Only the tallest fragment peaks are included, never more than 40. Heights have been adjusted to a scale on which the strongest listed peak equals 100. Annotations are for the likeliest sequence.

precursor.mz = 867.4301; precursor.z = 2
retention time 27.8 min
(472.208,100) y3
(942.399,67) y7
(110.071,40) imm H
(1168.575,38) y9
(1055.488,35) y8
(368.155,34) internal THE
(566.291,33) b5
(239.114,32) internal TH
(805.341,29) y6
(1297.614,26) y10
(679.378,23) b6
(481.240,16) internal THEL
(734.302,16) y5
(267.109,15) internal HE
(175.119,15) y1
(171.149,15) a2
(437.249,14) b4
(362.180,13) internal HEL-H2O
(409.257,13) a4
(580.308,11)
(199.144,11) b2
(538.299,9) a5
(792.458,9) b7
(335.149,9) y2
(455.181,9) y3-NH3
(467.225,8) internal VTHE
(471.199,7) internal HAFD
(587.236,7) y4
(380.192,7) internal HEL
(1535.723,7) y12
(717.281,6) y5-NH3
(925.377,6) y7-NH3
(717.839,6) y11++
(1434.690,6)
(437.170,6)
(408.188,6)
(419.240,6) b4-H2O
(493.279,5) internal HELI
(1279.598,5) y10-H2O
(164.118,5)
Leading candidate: VVTHELIHAFDHC(cam)R, 0.99
Mods: carbamidomethylation on C13; Chemical formula: C76H116N24O21S; Error: -0.6 ppm; Intensity explained: 95%; Measured neutral mass: 1732.846 Da; Residues whose order the peaks leave open: none

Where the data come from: Sample conditions: run type: standard. Which fragmentation method? HCD. Source: synthetic peptides.